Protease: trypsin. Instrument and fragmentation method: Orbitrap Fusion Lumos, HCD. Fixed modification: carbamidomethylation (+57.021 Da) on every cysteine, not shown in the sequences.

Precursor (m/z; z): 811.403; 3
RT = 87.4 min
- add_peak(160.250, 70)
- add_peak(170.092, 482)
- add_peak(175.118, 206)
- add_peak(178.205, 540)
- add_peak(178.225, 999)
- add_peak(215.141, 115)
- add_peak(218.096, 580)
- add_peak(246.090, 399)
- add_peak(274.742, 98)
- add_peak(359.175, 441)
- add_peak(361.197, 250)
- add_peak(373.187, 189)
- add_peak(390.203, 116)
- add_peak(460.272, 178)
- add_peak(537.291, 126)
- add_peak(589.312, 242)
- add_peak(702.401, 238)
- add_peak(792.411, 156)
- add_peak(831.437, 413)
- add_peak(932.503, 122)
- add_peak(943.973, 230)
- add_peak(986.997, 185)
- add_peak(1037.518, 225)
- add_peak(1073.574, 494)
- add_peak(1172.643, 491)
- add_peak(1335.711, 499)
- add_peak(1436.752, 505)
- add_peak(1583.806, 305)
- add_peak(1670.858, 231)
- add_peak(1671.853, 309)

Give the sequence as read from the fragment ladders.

Precursor record: m/z 811.403 | charge 3+ | neutral mass 2431.187 Da.

y-ion series, C-terminus onward, starting at 19.018 (water plus a proton):
y1 175.118: +156.100 = R
y2 361.197: +186.079 = W
y3 460.272: +99.075 = V
y4 589.312: +129.040 = E
y5 702.401: +113.089 = L/I
y6 831.437: +129.036 = E
y 1073.574: +242.137 = a gap consistent with E + L/I, or K + N
y 1172.643: +99.069 = V
y 1335.711: +163.068 = Y
y 1436.752: +101.041 = T
y 1583.806: +147.054 = F
y 1670.858: +87.052 = S
Final y -> MH+: 761.34 = a gap that this step does not resolve

b ions in order from the N-terminus, measured from a proton (1.007):
b2 246.090: +245.083 = a gap consistent with M + N
b3 359.175: +113.085 = L/I

Joining the ladders at b 359.175 and y 1670.858: 403.17 = a gap that this step does not resolve

Partial sequence: {245.083}L{403.17}SFTYV{242.137}ELEVWR. Leu and Ile weigh the same, so both are written L.

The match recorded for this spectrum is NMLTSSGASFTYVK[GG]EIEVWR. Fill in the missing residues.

245.083: NM, 245.083 by calculation
403.17: TSSGA, 403.170 by calculation
242.137: K[GG], 242.138 by calculation
Whole peptide: calculated 2431.184 Da, measured 2431.187.

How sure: near certain
Peaks accounted for:
- y1, 175.12
- int(LT), 215.14
- a2, 218.10
- b2, 246.09
- b3, 359.18
- y2, 361.20
- y3, 460.27
- y7 2+, 537.29
- y4, 589.31
- y5, 702.40
- y11 2+, 792.41
- y6, 831.44
- y16 2+, 987.00
- y17 2+, 1037.52
- y7, 1073.57
- y8, 1172.64
- y9, 1335.71
- y10, 1436.75
- y11, 1583.81
- y12, 1670.86
- y12 M+1, 1671.85